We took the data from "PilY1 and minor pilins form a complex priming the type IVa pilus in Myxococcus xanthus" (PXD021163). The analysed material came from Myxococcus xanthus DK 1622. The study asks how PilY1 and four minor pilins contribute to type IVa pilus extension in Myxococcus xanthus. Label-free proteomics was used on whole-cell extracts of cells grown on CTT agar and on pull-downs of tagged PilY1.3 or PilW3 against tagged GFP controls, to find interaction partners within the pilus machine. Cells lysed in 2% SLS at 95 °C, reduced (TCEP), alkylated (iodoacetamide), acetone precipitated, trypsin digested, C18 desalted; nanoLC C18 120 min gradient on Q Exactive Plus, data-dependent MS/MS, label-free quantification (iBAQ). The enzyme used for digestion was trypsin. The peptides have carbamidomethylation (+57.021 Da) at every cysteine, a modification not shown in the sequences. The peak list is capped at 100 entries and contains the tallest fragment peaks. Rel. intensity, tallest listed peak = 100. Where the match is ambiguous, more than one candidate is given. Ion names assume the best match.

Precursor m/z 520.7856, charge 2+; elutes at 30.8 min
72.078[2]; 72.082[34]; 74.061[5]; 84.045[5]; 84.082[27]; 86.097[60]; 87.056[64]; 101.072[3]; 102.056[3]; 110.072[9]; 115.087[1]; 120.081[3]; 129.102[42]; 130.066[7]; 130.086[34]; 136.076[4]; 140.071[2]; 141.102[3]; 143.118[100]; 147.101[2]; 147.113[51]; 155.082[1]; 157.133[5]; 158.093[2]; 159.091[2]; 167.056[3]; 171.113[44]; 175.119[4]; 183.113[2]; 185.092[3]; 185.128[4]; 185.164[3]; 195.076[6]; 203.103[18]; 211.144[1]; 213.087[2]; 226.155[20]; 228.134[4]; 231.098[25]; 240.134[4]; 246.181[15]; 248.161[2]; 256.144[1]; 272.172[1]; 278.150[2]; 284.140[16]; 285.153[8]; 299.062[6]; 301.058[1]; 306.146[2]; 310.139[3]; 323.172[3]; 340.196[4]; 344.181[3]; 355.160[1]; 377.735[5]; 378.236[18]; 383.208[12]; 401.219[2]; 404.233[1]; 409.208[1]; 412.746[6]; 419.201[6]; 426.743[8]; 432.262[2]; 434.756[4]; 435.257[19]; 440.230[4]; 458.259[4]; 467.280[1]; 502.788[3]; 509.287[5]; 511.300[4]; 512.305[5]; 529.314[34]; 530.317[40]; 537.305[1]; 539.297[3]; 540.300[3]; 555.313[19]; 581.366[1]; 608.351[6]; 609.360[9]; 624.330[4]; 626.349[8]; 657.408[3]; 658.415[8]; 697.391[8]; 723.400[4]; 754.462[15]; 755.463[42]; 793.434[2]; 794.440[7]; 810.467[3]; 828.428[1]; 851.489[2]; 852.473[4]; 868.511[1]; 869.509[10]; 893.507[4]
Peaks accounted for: 147.11 -> y1, 246.18 -> y2, 458.26 -> y4, 555.31 -> y5, 626.35 -> y6, 697.39 -> y7, 810.47 -> y8, 231.10 -> b2, 344.18 -> b3, 129.10 -> y1-H2O, 130.09 -> y1-NH3, 537.31 -> y5-H2O, 340.20 -> y7-H2O++, 213.09 -> b2-H2O, 74.06 -> a1, 203.10 -> a2, 240.13 -> int(AAP), 310.14 -> int(PPD), 409.21 -> int(PPDV), 72.08 -> imm(V), 84.05 -> imm(E-H2O), 84.08 -> imm(K-NH3), 86.10 -> imm(L/I), 102.06 -> imm(E)
Peptide: TEIAAPPDVK [99%]
Theoretical neutral mass: 1039.5550 Da
Mass error: +1.6 ppm
Matched intensity: 37%
Cleavages seen: 7 of 9
Protein match: RlmI-like PUA domain-containing protein (MXAN_1988, Q1DAV0)
Protein's organism: Myxococcus xanthus
Precursor neutral mass: 1039.557 Da